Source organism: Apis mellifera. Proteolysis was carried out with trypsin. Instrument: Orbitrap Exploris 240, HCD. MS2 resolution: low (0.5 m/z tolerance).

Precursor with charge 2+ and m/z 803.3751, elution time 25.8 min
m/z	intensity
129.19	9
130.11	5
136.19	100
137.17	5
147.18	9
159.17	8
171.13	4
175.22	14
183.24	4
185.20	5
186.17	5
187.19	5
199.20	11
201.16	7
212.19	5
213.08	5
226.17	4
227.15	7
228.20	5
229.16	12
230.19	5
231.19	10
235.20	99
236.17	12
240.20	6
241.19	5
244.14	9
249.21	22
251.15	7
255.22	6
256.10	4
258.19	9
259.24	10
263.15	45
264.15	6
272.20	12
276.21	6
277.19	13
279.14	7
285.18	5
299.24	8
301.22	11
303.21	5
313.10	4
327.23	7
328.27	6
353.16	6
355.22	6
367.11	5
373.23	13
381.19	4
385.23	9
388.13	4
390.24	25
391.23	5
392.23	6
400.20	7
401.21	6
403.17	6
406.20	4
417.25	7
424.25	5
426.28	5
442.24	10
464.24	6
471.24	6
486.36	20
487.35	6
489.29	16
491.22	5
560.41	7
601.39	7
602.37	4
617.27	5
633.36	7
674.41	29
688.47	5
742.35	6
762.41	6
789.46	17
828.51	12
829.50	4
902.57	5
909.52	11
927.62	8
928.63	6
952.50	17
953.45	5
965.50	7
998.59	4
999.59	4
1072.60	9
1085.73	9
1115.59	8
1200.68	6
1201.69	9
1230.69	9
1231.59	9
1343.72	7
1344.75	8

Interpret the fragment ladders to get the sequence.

Precursor at m/z 803.3751 and 2+, hence neutral mass 1604.736 Da.

y fragments, read from the C-terminus, starting with one water and one proton (19.018):
y1 147.18: +128.16 = K/Q
y2 276.21: +129.03 = E
y3 390.24: +114.03 = N
y4 489.29: +99.05 = V
y5 560.41: +71.12 = A
y6 617.27: +56.86 = G
y7 674.41: +57.14 = G
y8 789.46: +115.05 = D
y9 952.50: +163.04 = Y
y10 1115.59: +163.09 = Y
y11 1230.69: +115.10 = D
y12 1343.72: +113.03 = L/I
Interval from the last y ion to the full peptide (MH+): 262.02 = tentatively D + F, or D + M(+15.99), or M + M, or V + Y, order unknown

The b ions, taken from the N-terminus, build up from a proton (1.007):
b2 263.15: +262.14 = tentatively D + F, or D + M(+15.99), or M + M, or V + Y, order unknown
b4 491.22: +228.07 = tentatively D + L/I, or E + V, or M + P, or N + N, order unknown

So far the sequence reads (262.14 Da)LDYYDGGAVNE(K/Q), with masses in place of the unread parts. L is written for L/I.

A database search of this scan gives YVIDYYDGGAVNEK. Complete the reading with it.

YV weighs 262.132, for the gap of 262.14.
Whole peptide: calculated 1604.736 Da, measured 1604.736.

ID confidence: confident, 99%
Matched peaks:
235.20,a_2
263.15,b_2
674.41,y_7
390.24,y_3
789.46,y_8
952.50,y_9
489.29,y_4
373.23,y_3-NH3
259.24,y_2-NH3
1230.69,y_11
258.19,y_2-H2O
1231.59,y_11 isotope
129.19,y_1-H2O
147.18,y_1
1115.59,y_10
1343.72,y_12
560.41,y_5
276.21,y_2
471.24,y_4-H2O
953.45,y_9 isotope
617.27,y_6
391.23,y_3 isotope
491.22,b_4